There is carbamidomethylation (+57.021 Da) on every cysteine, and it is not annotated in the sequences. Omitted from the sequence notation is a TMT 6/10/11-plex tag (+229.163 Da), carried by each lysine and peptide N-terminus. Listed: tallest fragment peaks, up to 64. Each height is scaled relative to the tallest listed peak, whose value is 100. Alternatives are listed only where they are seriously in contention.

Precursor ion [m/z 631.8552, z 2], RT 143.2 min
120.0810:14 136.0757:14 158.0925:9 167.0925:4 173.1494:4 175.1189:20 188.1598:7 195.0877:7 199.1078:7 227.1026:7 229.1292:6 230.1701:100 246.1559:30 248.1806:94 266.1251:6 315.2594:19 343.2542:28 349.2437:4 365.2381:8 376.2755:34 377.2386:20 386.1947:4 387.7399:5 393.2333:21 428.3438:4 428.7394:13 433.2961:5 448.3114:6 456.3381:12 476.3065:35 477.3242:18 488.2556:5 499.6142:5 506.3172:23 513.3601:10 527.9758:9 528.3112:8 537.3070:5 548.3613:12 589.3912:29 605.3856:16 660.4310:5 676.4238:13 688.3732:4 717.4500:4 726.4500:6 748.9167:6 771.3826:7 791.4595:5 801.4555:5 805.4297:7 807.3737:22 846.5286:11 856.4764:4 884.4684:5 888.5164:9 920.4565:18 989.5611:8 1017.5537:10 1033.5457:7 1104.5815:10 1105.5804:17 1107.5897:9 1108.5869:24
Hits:
#1 LLGFGGGGEAR, probability 0.99
Theoretical neutral mass: 1261.6982 Da | Mass error: -1.8 ppm | Matched intensity: 36% | Bond coverage: 8 of 10 | Protein: Isoform 2 of Oxidation resistance protein 1 (OXR1, Q8N573-2) | Species: Homo sapiens | Observed mass: 1261.696 Da
Annotated peaks:
- imm. F, 120.0810
- y1-NH3, 158.0925
- y1, 175.1189
- y2-NH3, 229.1292
- intact tag, 230.1701
- y2, 246.1559
- a1, 315.2594
- b1, 343.2542
- a2, 428.3438
- b2, 456.3381
- b3, 513.3601
- b4, 660.4310
- b5, 717.4500
- y9, 807.3737
- b8, 888.5164
- y10, 920.4565
- a9, 989.5611
- b9, 1017.5537

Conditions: Origin (species): Homo sapiens. Recorded for this sample: material: lung tissue; clinical group: never-smoker lung adenocarcinoma without EGFR or ALK alteration; extract: tryptic peptides, high-pH reversed-phase fraction, global proteome; fraction: 20. Proteins were digested with trypsin. The instrument was Q Exactive, and the fragmentation method was HCD.